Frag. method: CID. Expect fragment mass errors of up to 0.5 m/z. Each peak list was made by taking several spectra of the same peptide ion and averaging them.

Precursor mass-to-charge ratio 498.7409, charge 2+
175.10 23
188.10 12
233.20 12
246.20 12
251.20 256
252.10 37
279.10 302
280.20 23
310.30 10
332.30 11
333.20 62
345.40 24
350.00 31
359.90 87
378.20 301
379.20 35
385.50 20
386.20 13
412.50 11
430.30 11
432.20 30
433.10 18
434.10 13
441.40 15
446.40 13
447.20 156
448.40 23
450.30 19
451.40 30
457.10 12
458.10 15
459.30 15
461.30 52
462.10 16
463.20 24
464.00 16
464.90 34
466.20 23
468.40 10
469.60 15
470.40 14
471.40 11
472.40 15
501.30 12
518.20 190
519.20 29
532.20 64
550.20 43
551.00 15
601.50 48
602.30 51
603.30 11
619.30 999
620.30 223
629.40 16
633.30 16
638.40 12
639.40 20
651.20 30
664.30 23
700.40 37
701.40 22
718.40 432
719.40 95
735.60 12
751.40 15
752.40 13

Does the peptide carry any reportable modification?
Negative.

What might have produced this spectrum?
DYVTANSAR (confidence 99%)

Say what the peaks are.
175.10 y1, 333.20 y3, 447.20 y4, 518.20 y5, 619.30 y6, 718.40 y7, 359.90 y7++, 279.10 b2, 378.20 b3, 550.20 b5, 664.30 b6, 602.30 y6-NH3, 700.40 y7-H2O, 461.30 b4-H2O, 532.20 b5-H2O, 379.20 b3 iso1, 448.40 y4 iso1, 462.10 b4-H2O iso1, 519.20 y5 iso1, 603.30 y6-NH3 iso1, 620.30 y6 iso1, 719.40 y7 iso1